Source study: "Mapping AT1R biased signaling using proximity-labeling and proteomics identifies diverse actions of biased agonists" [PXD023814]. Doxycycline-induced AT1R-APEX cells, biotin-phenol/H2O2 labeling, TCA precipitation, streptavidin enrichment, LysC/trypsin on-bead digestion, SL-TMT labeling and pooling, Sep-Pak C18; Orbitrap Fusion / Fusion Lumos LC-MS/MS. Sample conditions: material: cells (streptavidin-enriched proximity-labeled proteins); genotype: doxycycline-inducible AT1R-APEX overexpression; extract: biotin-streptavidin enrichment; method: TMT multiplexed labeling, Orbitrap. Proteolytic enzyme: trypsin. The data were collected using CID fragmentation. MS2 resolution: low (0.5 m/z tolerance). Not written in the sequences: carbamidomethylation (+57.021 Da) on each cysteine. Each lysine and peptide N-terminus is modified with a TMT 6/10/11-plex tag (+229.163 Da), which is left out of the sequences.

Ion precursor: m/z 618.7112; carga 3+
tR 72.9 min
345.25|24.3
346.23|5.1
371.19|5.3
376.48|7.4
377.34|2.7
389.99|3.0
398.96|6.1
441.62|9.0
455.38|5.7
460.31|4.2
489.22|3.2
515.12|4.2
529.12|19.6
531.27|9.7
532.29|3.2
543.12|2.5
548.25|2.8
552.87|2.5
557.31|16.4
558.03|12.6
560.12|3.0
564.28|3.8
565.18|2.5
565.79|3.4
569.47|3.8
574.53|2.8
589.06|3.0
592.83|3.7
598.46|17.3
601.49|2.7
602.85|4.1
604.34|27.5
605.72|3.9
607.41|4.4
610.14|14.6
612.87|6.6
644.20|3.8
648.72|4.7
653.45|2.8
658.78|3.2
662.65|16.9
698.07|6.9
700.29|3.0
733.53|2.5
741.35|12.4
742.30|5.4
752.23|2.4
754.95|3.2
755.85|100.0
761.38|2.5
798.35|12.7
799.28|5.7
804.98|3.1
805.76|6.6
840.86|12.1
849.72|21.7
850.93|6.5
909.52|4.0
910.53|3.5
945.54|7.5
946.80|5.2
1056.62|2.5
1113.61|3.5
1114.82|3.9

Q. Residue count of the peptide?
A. 15 amino acid residues.

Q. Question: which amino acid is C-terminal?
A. Arginine, written R.

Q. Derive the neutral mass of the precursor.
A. 1853.112 Da, calculated as (m/z − 1.00728) × 3.

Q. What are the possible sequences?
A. LRPVTIFGPIADVAR
How sure: 99%

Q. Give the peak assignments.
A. 345.25 y3 | 371.19 y7++ | 460.31 y4 | 529.12 b7++ | 531.27 y5 | 532.29 y5 iso1 | 557.31 b8++ | 662.65 b10++ | 698.07 b11++ | 741.35 y7 | 742.30 y7 iso1 | 755.85 b12++ | 798.35 y8 | 799.28 y8 iso1 | 804.98 b13++ | 840.86 b14++ | 909.52 b6 | 945.54 y9 | 1056.62 b7 | 1113.61 b8